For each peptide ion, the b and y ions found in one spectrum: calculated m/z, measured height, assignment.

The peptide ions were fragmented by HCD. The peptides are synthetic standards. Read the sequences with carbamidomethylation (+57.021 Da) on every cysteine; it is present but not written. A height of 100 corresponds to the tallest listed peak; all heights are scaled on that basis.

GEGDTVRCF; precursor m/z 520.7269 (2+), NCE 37
<pre>
854.383 / 100 (y7)
682.334 / 64 (y5)
187.071 / 45 (b2)
482.218 / 36 (y3)
581.286 / 30 (y4)
797.361 / 18 (y6)
166.086 / 10 (y1)
326.117 / 10 (y2)
244.093 / 8 (b3)
715.337 / 3 (b7)
341.671 / 2 (y5 2+)
359.120 / 2 (b4)
438.187 / 2 (b8 2+)
460.167 / 2 (b5)
399.184 / 1 (y6 2+)
</pre>

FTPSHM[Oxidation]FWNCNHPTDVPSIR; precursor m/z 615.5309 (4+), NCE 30
<pre>
737.667 / 100 (y18 3+)
884.484 / 44 (y8)
249.123 / 30 (b2)
705.333 / 29 (y12 2+)
676.305 / 25 (y16 3+)
472.288 / 21 (y4)
571.356 / 21 (y5)
798.373 / 18 (y13 2+)
871.907 / 17 (y14 2+)
945.425 / 14 (y15 2+)
442.745 / 13 (y8 2+)
175.119 / 8 (y1)
288.203 / 8 (y2)
771.349 / 8 (y19 3+)
648.312 / 7 (y11 2+)
236.648 / 6 (y4 2+)
787.431 / 6 (y7)
686.383 / 5 (y6)
511.275 / 4 (y9 2+)
375.235 / 2 (y3)
568.296 / 2 (y10 2+)
864.371 / 2 (b7)
994.414 / 2 (b16 2+)
</pre>

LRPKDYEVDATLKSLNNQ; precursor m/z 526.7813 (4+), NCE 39
<pre>
147.076 / 100 (y1)
270.192 / 81 (b2)
558.788 / 59 (b9 2+)
610.367 / 56 (b5)
902.473 / 40 (b7)
451.740 / 38 (b7 2+)
501.274 / 26 (b8 2+)
495.340 / 18 (b4)
387.219 / 17 (b6 2+)
594.306 / 17 (b10 2+)
644.830 / 17 (b11 2+)
1116.568 / 17 (b9)
773.430 / 15 (b6)
261.119 / 10 (y2)
305.687 / 10 (b5 2+)
701.372 / 9 (b12 2+)
1001.541 / 8 (b8)
1187.605 / 7 (b10)
1288.653 / 7 (b11)
539.626 / 6 (b14 3+)
653.350 / 6 (b17 3+)
577.321 / 5 (b15 3+)
808.936 / 5 (b14 2+)
1401.737 / 5 (b12)
</pre>

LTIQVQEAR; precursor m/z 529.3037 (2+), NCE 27
<pre>
730.384 / 100 (y6)
602.326 / 85 (y5)
843.468 / 68 (y7)
503.257 / 50 (y4)
215.139 / 47 (b2)
422.238 / 44 (y7 2+)
944.516 / 20 (y8)
246.156 / 13 (y2)
375.199 / 12 (y3)
365.696 / 10 (y6 2+)
456.282 / 10 (b4)
472.762 / 6 (y8 2+)
175.119 / 5 (y1)
555.350 / 4 (b5)
328.223 / 2 (b3)
683.409 / 1 (b6)
</pre>

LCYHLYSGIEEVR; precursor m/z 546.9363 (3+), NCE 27
<pre>
532.273 / 100 (y4)
763.359 / 59 (y12 2+)
789.410 / 49 (y7)
994.445 / 37 (b8)
683.344 / 30 (y11 2+)
702.378 / 30 (y6)
533.282 / 26 (y9 2+)
574.244 / 24 (b4)
952.473 / 23 (y8)
274.187 / 22 (y2)
403.230 / 21 (y3)
687.328 / 19 (b5)
601.812 / 16 (y10 2+)
1065.557 / 14 (y9)
175.119 / 13 (y1)
274.122 / 13 (b2)
645.357 / 13 (y5)
850.392 / 11 (b6)
323.182 / 10 (y5 2+)
497.726 / 9 (b8 2+)
344.168 / 7 (b5 2+)
1107.529 / 7 (b9)
469.215 / 3 (b7 2+)
425.699 / 2 (b6 2+)
937.424 / 2 (b7)
</pre>

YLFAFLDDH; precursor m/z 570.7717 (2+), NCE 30
<pre>
864.389 / 100 (y7)
277.155 / 68 (b2)
646.283 / 53 (y5)
717.320 / 48 (y6)
386.131 / 30 (y3)
499.215 / 25 (y4)
271.104 / 23 (y2)
156.077 / 22 (y1)
424.223 / 14 (b3)
977.473 / 8 (y8)
432.698 / 3 (y7 2+)
495.260 / 3 (b4)
323.645 / 2 (y5 2+)
</pre>

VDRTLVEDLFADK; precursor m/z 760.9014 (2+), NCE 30
<pre>
928.473 / 100 (b8)
262.140 / 65 (y2)
653.854 / 64 (y11 2+)
1041.557 / 60 (b9)
333.177 / 56 (y3)
147.113 / 53 (y1)
1259.663 / 51 (b11)
593.329 / 49 (y5)
1374.690 / 48 (b12)
1188.626 / 45 (b10)
480.245 / 30 (y4)
464.740 / 21 (b8 2+)
813.446 / 17 (b7)
684.404 / 16 (b6)
837.399 / 16 (y7)
708.356 / 12 (y6)
371.204 / 10 (b3)
585.336 / 10 (b5)
936.467 / 10 (y8)
521.282 / 9 (b9 2+)
1150.599 / 9 (y10)
630.335 / 8 (b11 2+)
594.817 / 5 (b10 2+)
711.367 / 5 (y12 2+)
1049.551 / 5 (y9)
472.251 / 4 (b4)
687.849 / 3 (b12 2+)
215.103 / 1 (b2)
</pre>